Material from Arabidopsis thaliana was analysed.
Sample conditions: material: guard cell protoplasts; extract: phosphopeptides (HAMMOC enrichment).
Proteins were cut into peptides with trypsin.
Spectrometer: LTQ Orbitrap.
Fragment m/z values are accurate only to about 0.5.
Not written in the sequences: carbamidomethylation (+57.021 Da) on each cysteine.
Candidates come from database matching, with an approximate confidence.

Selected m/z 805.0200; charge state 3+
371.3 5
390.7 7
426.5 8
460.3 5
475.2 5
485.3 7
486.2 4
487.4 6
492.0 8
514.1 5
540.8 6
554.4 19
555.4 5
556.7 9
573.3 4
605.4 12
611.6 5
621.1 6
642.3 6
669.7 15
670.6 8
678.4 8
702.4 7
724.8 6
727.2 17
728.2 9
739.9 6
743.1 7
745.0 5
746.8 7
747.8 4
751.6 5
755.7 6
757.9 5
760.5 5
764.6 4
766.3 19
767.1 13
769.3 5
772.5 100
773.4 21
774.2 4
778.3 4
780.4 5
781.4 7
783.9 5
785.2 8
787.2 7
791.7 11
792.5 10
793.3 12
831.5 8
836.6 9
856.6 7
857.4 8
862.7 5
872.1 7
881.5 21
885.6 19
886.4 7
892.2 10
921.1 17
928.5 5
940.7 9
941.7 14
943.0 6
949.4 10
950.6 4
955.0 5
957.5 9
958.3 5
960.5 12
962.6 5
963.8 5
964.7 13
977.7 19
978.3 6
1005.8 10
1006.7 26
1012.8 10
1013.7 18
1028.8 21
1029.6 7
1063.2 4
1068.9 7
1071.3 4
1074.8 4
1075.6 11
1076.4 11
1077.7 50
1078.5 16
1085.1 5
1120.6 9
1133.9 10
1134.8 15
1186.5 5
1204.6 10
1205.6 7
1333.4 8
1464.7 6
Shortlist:
#1 KRAES[+79.9663]PEAMEEDEEEIAEIK - 99%
Chemical formula: C96H158N25O43PS; Calculated mass: 2412.0404 Da; Intensity explained: 48%; Residues whose order the peaks leave open: K1-E4, P6-A8, M9-E10, I19-K20
What each peak is:
m/z 460.3: y4
m/z 573.3: y5
m/z 702.4: y6
m/z 831.5: y7
m/z 960.5: y8
m/z 1075.6: y9
m/z 1204.6: y10
m/z 1464.7: y12
m/z 881.5: y15 2+
m/z 964.7: y16 2+
m/z 485.3: b4
m/z 949.4: b8
m/z 605.4: b10 2+
m/z 669.7: b11 2+
m/z 727.2: b12 2+
m/z 791.7: b13 2+
m/z 921.1: b15 2+
m/z 977.7: b16 2+
m/z 1012.8: b17 2+
m/z 1077.7: b18 2+
m/z 554.4: b5-H3PO4
m/z 780.4: b7-H3PO4
m/z 390.7: b7-H3PO4 2+
m/z 426.5: b8-H3PO4 2+
m/z 492.0: b9-H3PO4 2+
m/z 621.1: b11-H3PO4 2+
m/z 678.4: b12-H3PO4 2+
m/z 743.1: b13-H3PO4 2+
m/z 872.1: b15-H3PO4 2+
m/z 928.5: b16-H3PO4 2+
m/z 1028.8: b18-H3PO4 2+
m/z 1085.1: b19-H3PO4 2+
m/z 1133.9: b19 2+ or y19-H2O 2+
m/z 772.5: p-H3PO4 3+
m/z 1205.6: y10 M+1